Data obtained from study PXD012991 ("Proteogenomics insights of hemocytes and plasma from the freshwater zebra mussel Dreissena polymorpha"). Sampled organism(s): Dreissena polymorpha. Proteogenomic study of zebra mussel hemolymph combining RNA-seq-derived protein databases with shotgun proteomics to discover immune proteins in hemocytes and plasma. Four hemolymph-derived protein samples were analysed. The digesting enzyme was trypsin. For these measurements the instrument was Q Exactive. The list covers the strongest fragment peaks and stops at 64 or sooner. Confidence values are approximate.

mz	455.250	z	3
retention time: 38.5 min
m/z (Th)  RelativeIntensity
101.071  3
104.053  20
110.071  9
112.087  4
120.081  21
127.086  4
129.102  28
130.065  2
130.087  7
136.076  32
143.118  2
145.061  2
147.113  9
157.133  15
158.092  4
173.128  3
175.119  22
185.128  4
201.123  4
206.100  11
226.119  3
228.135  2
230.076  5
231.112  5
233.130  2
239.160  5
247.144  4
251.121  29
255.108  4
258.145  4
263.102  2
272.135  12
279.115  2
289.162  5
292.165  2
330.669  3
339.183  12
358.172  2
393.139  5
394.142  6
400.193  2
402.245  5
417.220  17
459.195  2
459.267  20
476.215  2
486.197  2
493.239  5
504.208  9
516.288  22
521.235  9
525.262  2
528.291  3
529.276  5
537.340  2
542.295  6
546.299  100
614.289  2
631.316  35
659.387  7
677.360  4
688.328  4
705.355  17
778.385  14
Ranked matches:
- AIKDNYISGLNR (confidence 0.99)
Modifications: none
Matched intensity: 50%
Bond coverage: 8 of 11
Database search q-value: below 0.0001
Protein's organism: Dreissena polymorpha
Order not fixed by the main ion series: A1-I2, K3-N5
Fragment annotation: y5 (546.299), imm Y (136.076), y1 (175.119), y4 (459.267), b6 (705.355), a2 (157.133), y2-NH3 (272.135), int. KDNY (521.235), y6 (659.387), b5 (542.295), int. DNY (393.139), y2 (289.162), y3 (402.245), y5-NH3 (529.276), int. DN (230.076), b2 (185.128), int. ISG (258.145), int. IS (201.123), a6 (677.360), y1-NH3 (158.092), b6-NH3 (688.328), imm R-NH3 (112.087), int. IS-CO (173.128), y5-H2O (528.291), int. SG (145.061), b5-NH3 (525.262), int. KDN (358.172), int. LN (228.135)